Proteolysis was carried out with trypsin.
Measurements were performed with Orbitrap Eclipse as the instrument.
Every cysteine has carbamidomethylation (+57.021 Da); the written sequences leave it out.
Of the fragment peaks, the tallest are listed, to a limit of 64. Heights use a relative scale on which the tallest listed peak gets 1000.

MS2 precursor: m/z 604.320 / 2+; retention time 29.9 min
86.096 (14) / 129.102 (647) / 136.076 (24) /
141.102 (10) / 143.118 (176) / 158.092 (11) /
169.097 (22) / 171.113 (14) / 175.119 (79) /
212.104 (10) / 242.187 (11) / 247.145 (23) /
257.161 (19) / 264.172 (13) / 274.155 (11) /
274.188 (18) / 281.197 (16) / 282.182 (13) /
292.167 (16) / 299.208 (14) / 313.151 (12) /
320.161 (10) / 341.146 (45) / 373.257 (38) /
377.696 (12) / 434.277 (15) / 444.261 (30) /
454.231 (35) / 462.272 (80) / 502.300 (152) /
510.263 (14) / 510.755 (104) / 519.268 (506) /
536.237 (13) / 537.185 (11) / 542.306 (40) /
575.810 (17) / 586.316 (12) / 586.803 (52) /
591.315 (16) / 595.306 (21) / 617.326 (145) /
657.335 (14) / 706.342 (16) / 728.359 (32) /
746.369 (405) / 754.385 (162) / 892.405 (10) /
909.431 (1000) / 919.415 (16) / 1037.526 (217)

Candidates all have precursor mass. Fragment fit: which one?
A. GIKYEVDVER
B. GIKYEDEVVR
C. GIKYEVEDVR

Pick B, GIKYEDEVVR. Matching the b and y ions to the spectrum gives 11 for A, 15 for B and 12 for C.

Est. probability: 99%
Fragment ions:
  175.119 y1
  274.188 y2
  373.257 y3
  502.300 y4
  617.326 y5
  746.369 y6
  909.431 y7
  1037.526 y8
  519.268 y8^2+
  575.810 y9^2+
  171.113 b2
  299.208 b3
  462.272 b4
  591.315 b5
  706.342 b6
  158.092 y1-NH3
  257.161 y2-NH3
  728.359 y6-H2O
  892.405 y7-NH3
  510.263 y8-H2O^2+
  510.755 y8-NH3^2+
  281.197 b3-H2O
  282.182 b3-NH3
  444.261 b4-H2O
  143.118 a2
  434.277 a4
  242.187 internal-IK
  264.172 internal-KY-CO
  292.167 internal-KY
  536.237 internal-KYED
  537.185 internal-YEDE
  86.096 imm L/I
  136.076 imm Y